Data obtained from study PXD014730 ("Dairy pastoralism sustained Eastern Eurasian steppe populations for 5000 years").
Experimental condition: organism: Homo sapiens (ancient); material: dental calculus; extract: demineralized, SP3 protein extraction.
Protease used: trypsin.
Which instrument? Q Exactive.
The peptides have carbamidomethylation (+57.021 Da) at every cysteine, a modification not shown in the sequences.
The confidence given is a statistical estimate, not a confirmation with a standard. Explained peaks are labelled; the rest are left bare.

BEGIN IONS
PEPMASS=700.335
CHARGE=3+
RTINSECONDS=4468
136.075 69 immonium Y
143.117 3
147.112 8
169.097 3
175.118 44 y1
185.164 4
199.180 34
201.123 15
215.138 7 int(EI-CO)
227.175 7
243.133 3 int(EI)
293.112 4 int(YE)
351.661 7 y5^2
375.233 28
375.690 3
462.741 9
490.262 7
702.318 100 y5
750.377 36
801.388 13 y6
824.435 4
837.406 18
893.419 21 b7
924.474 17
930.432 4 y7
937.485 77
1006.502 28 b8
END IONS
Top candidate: KQLCSFEIYEVPWEDR - fairly confident, 90%
Mods: only the fixed ones
Elemental formula: C95H139N23O29S
Theoretical neutral mass: 2097.9830 Da
Backbone bonds with an ion: 6 of 15
Observed mass: 2097.983 Da
Residues whose order the peaks leave open: K1-E7, P12-D15